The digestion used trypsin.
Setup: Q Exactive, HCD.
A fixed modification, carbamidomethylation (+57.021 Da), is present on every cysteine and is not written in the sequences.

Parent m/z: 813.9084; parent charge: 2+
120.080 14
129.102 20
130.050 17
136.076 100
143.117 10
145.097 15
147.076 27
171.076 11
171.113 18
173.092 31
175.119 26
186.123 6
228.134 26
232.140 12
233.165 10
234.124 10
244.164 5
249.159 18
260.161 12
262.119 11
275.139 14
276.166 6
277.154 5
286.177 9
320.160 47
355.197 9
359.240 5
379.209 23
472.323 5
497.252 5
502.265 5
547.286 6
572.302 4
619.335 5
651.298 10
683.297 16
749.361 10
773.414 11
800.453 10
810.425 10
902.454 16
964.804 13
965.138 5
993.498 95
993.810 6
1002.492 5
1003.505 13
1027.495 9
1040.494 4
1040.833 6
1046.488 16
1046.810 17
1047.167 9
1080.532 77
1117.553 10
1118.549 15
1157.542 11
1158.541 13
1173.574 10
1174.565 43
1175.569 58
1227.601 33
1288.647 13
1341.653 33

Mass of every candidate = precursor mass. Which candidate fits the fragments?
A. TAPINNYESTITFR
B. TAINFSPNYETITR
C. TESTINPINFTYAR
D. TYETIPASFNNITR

B fits best. b and y ions matched to peaks: 2 for A, 11 for B, 2 for C and 2 for D.

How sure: 99%
Peak labels:
175.119  y1
276.166  y2
619.335  y5
993.498  y8
497.252  y8(2+)
1080.532  y9
1227.601  y10
1341.653  y11
173.092  b2
286.177  b3
547.286  b5
145.097  a2
120.080  Imm-F
136.076  Imm-Y